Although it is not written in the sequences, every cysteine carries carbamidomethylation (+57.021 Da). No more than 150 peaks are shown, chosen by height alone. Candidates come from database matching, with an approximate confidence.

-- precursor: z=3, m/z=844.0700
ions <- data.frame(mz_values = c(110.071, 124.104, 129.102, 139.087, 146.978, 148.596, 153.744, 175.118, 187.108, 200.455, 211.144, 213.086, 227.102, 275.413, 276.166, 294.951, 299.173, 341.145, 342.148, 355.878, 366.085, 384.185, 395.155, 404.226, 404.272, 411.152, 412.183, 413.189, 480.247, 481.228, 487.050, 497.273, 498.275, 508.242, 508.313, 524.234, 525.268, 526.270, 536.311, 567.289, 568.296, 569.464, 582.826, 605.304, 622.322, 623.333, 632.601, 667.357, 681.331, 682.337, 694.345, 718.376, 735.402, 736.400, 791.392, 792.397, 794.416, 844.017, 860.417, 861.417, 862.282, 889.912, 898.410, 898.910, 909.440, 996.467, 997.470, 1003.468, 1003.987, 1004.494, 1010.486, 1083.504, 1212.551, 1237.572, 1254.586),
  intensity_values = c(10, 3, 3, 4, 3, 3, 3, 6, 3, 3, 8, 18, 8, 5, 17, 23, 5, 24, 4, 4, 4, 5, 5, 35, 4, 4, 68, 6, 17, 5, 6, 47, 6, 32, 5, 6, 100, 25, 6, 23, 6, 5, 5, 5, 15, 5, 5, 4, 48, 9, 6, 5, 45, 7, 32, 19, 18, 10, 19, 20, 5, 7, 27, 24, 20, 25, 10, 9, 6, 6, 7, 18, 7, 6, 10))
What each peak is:
m/z 525.268: b5
m/z 412.183: b4
m/z 681.331: y5
m/z 497.273: a5
m/z 735.402: b7
m/z 404.226: y3
m/z 508.242: b5-NH3
m/z 898.410: y16^2
m/z 526.270: b5 iso1
m/z 996.467: y8
m/z 898.910: y16^2 iso1
m/z 341.145: b3
m/z 567.289: y4
m/z 909.440: y7
m/z 1083.504: y9
m/z 213.086: internal PD
m/z 794.416: y6
m/z 276.166: y2
m/z 622.322: b6
m/z 997.470: y8 iso1
m/z 682.337: y5 iso1
m/z 1003.468: y18^2
m/z 227.102: b2
m/z 211.144: internal IP
m/z 736.400: b7 iso1
m/z 175.118: y1
m/z 498.275: a5 iso1
m/z 568.296: y4 iso1
m/z 413.189: b4 iso1
m/z 536.311: internal PIPDL
m/z 384.185: a4
m/z 299.173: internal NAI
m/z 395.155: b4-NH3
m/z 718.376: b7-NH3
m/z 342.148: b3 iso1
First choice: PENAIPIPDLSEGNSSDINYQTR
ID confidence: 99%
Modified residues: none; Elemental formula: C107H168N30O41; Calculated monoisotopic mass: 2529.1983 Da; Matched intensity: 71%; Taxon: Homo sapiens; Stretches of unproven order: P1-E2, P8-N14

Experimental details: The sample is from Homo sapiens. Fragmentation was done with HCD.